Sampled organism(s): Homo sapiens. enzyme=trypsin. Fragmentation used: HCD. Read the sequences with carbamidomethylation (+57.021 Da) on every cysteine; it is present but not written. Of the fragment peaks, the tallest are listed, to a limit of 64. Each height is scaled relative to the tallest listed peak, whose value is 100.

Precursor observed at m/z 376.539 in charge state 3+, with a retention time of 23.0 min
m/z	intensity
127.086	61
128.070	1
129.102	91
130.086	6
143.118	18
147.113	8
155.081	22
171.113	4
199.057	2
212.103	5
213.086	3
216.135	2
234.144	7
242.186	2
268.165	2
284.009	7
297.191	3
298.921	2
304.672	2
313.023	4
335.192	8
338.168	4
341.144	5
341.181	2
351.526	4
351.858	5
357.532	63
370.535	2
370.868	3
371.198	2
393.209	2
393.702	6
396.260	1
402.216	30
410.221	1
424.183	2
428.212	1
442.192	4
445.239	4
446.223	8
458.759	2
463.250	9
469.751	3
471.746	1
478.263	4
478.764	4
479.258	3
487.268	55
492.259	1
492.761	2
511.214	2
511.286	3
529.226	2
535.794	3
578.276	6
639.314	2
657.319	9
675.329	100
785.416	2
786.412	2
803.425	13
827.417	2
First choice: GPGIKPN[+0.9840]QTSK
Match probability: 99%
Other possibilities: none in contention
Modifications: deamidation on N7
Formula: C48H82N14O17
Intensity explained: 91%
Bond coverage: 10 of 10
Protein match: N-acetylglucosamine-6-sulfatase (GNS, P15586)
Location: 356-366
Organism: Homo sapiens
Order not shown by the fragments: none
Fragment annotation: a2 127.086 | y1-H2O 129.102 | y1-NH3 130.086 | int GI-CO 143.118 | y1 147.113 | b2 155.081 | int GI 171.113 | b3 212.103 | int PN[+0.9840] 213.086 | y2-H2O 216.135 | y2 234.144 | int IK 242.186 | int PGI 268.165 | y3 335.192 | y6^2 338.168 | int PN[+0.9840]Q 341.144 | int KPN[+0.9840] 341.181 | y10^3 357.532 | precursor-H2O^3 370.535 | y7-H2O^2 393.209 | y7-NH3^2 393.702 | int PGIK 396.260 | y7^2 402.216 | int PN[+0.9840]QT 442.192 | y4-H2O 445.239 | y4-NH3 446.223 | y8^2 458.759 | y4 463.250 | y9-H2O^2 478.263 | y9-H2O^2 iso1 478.764 | y9^2 487.268 | int PN[+0.9840]QTS 529.226 | y10^2 535.794 | y5 578.276 | y6-H2O 657.319 | y6 675.329 | y7-H2O 785.416 | y7-H2O iso1 786.412 | y7 803.425